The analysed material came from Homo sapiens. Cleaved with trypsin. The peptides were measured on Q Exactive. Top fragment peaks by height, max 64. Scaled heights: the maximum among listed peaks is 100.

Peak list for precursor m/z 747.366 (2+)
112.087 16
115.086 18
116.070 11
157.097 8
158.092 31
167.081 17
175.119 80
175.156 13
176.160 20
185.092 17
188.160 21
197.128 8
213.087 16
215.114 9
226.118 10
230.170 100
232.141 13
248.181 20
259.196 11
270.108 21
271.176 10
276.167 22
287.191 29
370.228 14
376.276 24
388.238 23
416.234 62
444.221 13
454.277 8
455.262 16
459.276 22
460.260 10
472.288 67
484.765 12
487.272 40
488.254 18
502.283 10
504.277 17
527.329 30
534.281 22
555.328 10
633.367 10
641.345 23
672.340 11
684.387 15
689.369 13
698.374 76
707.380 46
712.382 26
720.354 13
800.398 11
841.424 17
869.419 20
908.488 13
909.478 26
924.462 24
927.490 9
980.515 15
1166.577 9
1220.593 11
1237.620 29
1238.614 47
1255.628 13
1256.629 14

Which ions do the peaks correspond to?
230.17 is intact tag, 175.12 is y1, 698.37 is precursor-H3PO4++, 472.29 is y4, 416.23 is b2, 487.27 is b3, 158.09 is y1-NH3, 287.19 is b1, 712.38 is b6, 909.48 is y9-H3PO4, 924.46 is b8-H3PO4, 388.24 is a2, 641.35 is b5, 459.28 is a3, 167.08 is internal PS-H2O, 185.09 is internal PS, 841.42 is b7, 112.09 is Imm-R-NH3, 455.26 is y4-NH3, 684.39 is a6, 980.52 is y10-H3PO4, 259.20 is a1, 226.12 is internal APG, 555.33 is y5-H3PO4, 271.18 is y2-NH3, 157.10 is internal PS-CO, 454.28 is y4-H2O

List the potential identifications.
* (tmt)-GEAPGAET(ph)PSLR (secure)

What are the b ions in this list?
b1, b2, b3, b5, b6 and b7.

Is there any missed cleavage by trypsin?
None present.

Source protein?
Transmembrane and ubiquitin-like domain-containing protein 1 (TMUB1, Q9BVT8), residues 64 to 75.

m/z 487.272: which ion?
The identity of the m/z 487.272 peak is b3: the first 3 residues (GEA), charge 1+.